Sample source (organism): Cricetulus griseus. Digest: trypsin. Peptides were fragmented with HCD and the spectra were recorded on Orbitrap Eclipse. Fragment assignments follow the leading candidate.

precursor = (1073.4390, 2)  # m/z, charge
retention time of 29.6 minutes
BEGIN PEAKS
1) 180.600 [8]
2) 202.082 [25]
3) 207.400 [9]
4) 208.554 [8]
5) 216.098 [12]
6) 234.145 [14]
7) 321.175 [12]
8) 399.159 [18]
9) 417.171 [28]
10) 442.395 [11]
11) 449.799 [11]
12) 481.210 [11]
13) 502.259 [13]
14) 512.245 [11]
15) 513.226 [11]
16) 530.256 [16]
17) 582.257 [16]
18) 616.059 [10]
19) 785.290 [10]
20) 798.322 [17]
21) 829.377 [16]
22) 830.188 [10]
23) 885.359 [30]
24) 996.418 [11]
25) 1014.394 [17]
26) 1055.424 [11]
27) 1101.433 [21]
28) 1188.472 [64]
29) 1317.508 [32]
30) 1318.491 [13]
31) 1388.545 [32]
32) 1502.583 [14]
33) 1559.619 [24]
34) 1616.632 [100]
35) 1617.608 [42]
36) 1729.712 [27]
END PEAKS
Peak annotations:
m/z 202.08: b2
m/z 216.10: SQ internal
m/z 234.15: y2
m/z 321.18: y3
m/z 399.16: b4-H2O
m/z 417.17: b4
m/z 481.21: y4
m/z 502.26: a5
m/z 512.25: b5-H2O
m/z 513.23: b5-NH3
m/z 530.26: b5
m/z 582.26: y5
m/z 798.32: y7
m/z 829.38: b9
m/z 885.36: y8
m/z 1014.39: y9
m/z 1101.43: y10
m/z 1188.47: y11
m/z 1317.51: y12
m/z 1388.55: y13
m/z 1502.58: y14
m/z 1559.62: y15
m/z 1616.63: y16
m/z 1729.71: y17
Potential peptides:
#1 NSSQLGGNAESSESSETC(cam)SSK [confident]
Modified residues: carbamidomethylation on C18
Mass error: -6.0 ppm
Share of listed intensity explained: 79%
Bonds covered: 16 of 20
Residues whose order the peaks leave open: N1-S2, S3-Q4, S15-E16, S20-K21